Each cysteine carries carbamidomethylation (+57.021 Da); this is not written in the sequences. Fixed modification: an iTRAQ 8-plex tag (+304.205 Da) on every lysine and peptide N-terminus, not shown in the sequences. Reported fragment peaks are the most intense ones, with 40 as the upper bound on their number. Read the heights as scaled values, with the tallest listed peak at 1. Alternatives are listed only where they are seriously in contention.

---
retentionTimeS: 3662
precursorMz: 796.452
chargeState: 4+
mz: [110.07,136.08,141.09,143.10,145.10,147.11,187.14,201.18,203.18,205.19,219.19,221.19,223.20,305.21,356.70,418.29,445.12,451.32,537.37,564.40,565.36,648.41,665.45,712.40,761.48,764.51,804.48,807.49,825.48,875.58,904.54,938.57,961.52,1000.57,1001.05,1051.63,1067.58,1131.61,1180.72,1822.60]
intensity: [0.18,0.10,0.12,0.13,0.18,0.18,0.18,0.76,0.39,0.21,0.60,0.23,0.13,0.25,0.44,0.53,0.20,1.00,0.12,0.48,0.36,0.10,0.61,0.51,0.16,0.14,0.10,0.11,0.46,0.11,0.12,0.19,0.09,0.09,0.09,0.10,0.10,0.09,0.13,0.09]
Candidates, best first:
#1 LFM[+15.9949]LLLEKEEQM[+15.9949]DGTVTLK (near certain, 99%)
Mods: oxidation on M3 and oxidation on M12; Chemical formula: C121[13C]21H240N31[15N]3O42S2; Calculated mass: 3181.7746 Da; Share of listed intensity explained: 50%; Cleavages seen: 10 of 18; Measured neutral mass: 3181.779 Da; Order not fixed by the main ion series: E7-T15
Annotation: 305.21 is tag ion; 418.29 is b1; 451.32 is y1; 537.37 is a2; 564.40 is y2; 565.36 is b2; 648.41 is y3-NH3; 665.45 is y3; 712.40 is b3; 761.48 is b4-CH4SO; 764.51 is y4; 804.48 is internal-LEKE; 825.48 is b4; 938.57 is b5; 1051.63 is b6

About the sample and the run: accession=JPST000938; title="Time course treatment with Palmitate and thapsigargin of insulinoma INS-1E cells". organism=Rattus rattus. The sample: material: INS-1E insulinoma cells; strain: INS-1E. Cleaved with trypsin. Recorded with HCD fragmentation (instrument: LTQ Orbitrap Velos).